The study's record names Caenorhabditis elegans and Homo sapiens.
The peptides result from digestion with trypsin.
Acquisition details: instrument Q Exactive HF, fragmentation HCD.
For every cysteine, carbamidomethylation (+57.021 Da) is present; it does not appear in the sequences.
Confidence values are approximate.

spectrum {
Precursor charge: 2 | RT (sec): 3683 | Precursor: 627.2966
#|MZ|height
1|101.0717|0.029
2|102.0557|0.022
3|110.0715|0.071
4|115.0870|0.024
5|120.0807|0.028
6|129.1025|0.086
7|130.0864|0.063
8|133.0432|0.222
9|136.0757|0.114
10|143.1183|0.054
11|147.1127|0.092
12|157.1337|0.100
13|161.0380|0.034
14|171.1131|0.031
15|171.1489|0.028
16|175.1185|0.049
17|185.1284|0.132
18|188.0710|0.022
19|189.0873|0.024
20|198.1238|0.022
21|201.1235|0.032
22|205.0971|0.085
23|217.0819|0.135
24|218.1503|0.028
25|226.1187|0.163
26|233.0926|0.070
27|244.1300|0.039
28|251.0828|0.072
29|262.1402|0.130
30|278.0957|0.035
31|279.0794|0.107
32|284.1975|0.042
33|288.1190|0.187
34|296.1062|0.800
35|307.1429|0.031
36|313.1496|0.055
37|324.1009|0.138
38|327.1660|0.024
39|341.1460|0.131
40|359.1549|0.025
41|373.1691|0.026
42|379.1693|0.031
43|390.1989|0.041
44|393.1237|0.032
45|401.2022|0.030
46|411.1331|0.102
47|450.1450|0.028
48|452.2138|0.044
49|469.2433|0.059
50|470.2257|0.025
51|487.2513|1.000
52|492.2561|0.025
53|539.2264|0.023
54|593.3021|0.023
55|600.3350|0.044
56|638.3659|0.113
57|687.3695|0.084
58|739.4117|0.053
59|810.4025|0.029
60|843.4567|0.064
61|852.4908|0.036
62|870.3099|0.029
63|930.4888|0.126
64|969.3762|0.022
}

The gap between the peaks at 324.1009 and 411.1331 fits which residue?
The residue mass of serine (S) is 87.0320, which matches the gap of 87.0322.

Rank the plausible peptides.
CYSGVSIPQDK
P(correct): 0.99
Not ruled out: nothing close

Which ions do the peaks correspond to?
ion	m/z
immonium Q	101.0717
y1-H2O	129.1025
y1-NH3	130.0864
a1	133.0432
immonium Y	136.0757
y1	147.1127
int PQ-CO	198.1238
int SI	201.1235
int PQ	226.1187
y2-H2O	244.1300
y2	262.1402
a2	296.1062
b2	324.1009
int PQD	341.1460
y3-NH3	373.1691
y3	390.1989
b3-H2O	393.1237
b3	411.1331
b4-H2O	450.1450
y4-H2O	469.2433
y4-NH3	470.2257
y4	487.2513
y5	600.3350
y6	687.3695
y8	843.4567
y9	930.4888

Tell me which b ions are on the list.
b2 and b3.

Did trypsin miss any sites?
No site was missed.

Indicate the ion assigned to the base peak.
Ion: y4. m/z: 487.2513. Corresponds to the last 4 residues (PQDK), charge 1+.

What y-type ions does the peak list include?
y1, y2, y3, y4, y5, y6, y8 and y9.